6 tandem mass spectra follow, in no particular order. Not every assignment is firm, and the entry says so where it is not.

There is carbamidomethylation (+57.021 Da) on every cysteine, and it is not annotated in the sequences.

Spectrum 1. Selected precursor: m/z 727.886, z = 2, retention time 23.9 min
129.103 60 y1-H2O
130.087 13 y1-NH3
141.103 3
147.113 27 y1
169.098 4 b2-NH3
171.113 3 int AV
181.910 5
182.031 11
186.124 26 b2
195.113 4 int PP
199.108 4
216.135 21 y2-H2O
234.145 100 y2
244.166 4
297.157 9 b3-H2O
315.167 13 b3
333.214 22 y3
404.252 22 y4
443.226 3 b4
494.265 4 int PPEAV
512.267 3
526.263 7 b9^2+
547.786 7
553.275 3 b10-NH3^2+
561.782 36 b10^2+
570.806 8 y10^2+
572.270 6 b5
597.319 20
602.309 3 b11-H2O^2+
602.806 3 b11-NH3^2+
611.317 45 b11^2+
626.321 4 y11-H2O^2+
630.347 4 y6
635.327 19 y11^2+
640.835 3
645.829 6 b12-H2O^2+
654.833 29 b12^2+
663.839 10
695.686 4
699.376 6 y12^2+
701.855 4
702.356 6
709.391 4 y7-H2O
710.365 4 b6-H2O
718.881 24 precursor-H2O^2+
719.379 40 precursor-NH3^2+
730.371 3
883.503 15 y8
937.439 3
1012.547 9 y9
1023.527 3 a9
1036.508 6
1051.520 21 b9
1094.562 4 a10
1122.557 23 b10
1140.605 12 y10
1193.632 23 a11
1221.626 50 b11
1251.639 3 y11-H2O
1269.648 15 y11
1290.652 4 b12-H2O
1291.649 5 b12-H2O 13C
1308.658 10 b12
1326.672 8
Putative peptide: GKEQERPPEAVSK
Probability: 99%

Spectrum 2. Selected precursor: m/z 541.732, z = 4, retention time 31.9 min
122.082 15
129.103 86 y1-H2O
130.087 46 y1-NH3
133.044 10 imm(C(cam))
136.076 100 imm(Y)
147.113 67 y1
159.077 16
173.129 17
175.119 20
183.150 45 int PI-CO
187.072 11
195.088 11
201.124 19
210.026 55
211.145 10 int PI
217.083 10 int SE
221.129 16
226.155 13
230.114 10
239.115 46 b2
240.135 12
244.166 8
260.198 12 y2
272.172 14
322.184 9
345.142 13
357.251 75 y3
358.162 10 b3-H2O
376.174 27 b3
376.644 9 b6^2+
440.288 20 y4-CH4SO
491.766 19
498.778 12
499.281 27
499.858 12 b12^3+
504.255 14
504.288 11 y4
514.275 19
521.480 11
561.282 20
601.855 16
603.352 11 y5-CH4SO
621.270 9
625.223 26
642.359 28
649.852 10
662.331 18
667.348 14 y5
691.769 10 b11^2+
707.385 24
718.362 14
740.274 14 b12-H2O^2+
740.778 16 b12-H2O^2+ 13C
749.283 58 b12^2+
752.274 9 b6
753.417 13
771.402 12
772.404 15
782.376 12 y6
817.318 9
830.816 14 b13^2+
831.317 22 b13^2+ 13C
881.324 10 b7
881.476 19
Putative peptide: THHCSEEKEDEDYM(+15.99)PIK
Probability: 99%

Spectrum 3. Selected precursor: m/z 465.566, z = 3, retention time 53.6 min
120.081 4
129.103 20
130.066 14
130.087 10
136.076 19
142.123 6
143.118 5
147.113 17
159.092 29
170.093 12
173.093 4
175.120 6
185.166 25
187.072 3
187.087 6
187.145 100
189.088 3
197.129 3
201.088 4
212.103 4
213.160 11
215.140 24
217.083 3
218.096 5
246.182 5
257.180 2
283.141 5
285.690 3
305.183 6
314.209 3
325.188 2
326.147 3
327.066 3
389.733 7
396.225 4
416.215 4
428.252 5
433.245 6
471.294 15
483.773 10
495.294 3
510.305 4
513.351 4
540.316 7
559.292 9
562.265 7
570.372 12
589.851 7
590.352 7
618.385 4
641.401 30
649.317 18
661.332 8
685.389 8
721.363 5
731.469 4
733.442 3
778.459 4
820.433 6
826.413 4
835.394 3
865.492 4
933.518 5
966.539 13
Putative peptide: no peptide assigned

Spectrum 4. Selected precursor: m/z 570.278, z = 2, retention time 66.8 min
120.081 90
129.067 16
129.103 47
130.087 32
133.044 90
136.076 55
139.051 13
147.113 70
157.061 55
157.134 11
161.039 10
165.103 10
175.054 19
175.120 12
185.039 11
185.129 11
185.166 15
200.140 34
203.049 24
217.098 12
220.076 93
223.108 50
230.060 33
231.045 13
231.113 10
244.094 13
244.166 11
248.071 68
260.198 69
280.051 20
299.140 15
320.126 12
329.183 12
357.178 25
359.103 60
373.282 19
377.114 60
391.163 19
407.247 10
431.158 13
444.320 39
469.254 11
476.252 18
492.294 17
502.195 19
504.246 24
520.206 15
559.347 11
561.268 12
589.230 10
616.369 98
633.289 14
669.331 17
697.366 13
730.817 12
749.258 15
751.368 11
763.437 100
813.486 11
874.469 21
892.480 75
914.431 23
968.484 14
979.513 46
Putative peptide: no confident match

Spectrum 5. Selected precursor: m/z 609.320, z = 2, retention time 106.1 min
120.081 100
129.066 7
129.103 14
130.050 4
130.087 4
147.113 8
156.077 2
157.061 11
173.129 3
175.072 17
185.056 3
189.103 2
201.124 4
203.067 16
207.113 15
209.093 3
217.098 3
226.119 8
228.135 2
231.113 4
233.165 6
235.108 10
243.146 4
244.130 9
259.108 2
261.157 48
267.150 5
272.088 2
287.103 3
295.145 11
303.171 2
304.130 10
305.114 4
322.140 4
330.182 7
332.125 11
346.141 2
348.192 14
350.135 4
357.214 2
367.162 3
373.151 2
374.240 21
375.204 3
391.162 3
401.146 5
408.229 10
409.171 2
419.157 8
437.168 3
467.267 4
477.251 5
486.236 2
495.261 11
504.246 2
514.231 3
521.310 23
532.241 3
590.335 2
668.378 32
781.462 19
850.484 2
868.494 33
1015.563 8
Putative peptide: unidentified

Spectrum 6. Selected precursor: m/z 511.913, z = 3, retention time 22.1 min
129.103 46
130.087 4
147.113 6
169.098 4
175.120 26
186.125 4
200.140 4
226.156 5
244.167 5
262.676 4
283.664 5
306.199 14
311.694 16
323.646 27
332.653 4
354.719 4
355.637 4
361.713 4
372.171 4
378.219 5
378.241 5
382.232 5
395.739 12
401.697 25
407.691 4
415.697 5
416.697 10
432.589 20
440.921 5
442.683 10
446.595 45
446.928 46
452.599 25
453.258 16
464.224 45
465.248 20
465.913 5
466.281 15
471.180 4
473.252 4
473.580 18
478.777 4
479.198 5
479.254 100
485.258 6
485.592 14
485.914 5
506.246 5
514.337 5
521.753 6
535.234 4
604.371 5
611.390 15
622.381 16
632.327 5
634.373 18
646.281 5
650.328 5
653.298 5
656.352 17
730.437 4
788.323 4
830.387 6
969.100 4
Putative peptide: none found

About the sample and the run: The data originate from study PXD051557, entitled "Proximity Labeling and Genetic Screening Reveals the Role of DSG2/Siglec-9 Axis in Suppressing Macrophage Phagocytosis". Species: Homo sapiens. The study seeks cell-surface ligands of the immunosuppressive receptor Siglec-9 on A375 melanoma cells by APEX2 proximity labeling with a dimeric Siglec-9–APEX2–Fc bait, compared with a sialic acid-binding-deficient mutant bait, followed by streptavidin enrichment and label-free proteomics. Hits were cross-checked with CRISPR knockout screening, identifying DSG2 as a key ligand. The sample: strain: A375 melanoma cell line; material: cells; extract: streptavidin enrichment of biotinylated proteins. Proteolytic enzyme: trypsin. Setup: Q Exactive, HCD.